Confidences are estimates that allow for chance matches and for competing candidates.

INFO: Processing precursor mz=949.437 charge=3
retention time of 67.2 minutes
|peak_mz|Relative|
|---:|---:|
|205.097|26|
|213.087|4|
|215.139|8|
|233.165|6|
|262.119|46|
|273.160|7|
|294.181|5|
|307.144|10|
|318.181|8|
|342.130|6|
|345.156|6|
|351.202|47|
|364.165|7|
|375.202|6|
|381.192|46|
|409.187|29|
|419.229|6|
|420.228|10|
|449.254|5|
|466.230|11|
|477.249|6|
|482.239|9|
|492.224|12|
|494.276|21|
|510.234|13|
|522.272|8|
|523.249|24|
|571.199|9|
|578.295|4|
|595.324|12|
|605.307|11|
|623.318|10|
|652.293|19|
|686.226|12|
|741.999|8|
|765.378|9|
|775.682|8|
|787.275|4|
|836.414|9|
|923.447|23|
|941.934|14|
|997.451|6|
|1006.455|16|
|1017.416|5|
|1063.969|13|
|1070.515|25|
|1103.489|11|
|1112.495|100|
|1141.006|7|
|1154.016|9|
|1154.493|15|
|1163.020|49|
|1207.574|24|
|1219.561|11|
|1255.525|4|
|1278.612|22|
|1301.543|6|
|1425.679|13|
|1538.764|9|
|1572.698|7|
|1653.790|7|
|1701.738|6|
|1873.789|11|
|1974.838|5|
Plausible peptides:
1. GFGFITPDEGGN[+0.9840]DLFAHFSAIEGN[+0.9840]GFK - 0.95
Chemical formula: C131H180N30O42; Explained intensity: 78%; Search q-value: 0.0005; Protein match: Cold shock-like protein CspA (H16_B2205, Q0JZ37); Protein positions: 14-40; Order not fixed by the main ion series: G1-F2, G10-N12, F26-K27
Annotated peaks: b2 205.10 | PD internal 213.09 | IT internal 215.14 | b3 262.12 | y2 294.18 | GFI internal 318.18 | PDE internal 342.13 | y3 351.20 | a4 381.19 | b4 409.19 | GFIT internal 419.23 | y4 466.23 | a5 494.28 | b5 522.27 | y5 523.25 | PDEGGN[+0.9840] internal 571.20 | a6 595.32 | b6-H2O 605.31 | b6 623.32 | y6 652.29 | y7 765.38 | y8 836.41 | y9 923.45 | y18^2+ 941.93 | y19^2+ 1006.46 | y20^2+ 1063.97 | y10 1070.52 | y21-H2O^2+ 1103.49 | y21^2+ 1112.50 | b22-NH3^2+ 1154.02 | y22^2+ 1163.02 | y11 1207.57 | y23^2+ 1219.56 | y12 1278.61 | y13 1425.68 | y14 1538.76 | y15 1653.79

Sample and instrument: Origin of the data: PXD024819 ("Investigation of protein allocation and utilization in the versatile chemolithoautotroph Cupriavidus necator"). Sample organism: Cupriavidus necator H16. Protein digestion was performed with trypsin. Spectra from Q Exactive HF, fragmentation method HCD.